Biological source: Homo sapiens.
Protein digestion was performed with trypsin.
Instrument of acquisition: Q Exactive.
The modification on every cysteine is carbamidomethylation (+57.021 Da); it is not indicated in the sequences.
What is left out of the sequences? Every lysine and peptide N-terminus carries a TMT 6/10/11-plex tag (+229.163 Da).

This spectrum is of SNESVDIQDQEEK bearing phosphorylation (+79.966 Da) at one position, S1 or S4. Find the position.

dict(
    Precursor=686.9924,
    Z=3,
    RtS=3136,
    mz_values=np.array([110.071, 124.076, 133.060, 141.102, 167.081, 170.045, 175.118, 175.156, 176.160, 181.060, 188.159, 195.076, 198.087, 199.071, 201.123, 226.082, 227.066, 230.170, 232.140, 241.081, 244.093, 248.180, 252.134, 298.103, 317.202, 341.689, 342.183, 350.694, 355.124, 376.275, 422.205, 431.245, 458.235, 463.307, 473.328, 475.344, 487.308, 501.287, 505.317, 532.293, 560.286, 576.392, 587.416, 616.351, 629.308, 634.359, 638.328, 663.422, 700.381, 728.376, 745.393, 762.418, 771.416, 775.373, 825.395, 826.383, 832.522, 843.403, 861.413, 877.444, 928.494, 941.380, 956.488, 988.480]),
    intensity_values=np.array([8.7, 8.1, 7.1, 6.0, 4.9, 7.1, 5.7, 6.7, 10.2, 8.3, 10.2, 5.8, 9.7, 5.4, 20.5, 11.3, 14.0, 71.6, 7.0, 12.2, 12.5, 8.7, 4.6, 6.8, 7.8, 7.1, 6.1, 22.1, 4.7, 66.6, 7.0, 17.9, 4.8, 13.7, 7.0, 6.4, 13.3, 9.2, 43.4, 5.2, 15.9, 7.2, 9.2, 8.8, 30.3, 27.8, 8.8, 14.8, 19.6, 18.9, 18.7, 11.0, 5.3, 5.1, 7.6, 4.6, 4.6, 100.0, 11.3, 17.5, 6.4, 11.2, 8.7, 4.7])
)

b_1 at 317.202, b_2 at 431.245 and b_3 at 560.286 can be explained by S4 but not by S1. With the modification at S4, the peptide reads SNES[Phospho]VDIQDQEEK.

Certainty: 0.99
Matched peaks:
y_1: 376.275
y_2: 505.317
y_3: 634.359
y_4: 762.418
y_5: 877.444
b_1: 317.202
b_2: 431.245
b_3: 560.286
b_6: 941.380
y_2-H2O: 487.308
y_3-H2O: 616.351
y_4-NH3: 745.393
y_6-NH3: 988.480
b_4-H3PO4: 629.308
b_5-H3PO4: 728.376
b_6-H3PO4: 843.403
b_7-H3PO4: 956.488
a_3: 532.293
int. NE-H2O: 226.082
int. NE: 244.093
tag ion: 230.170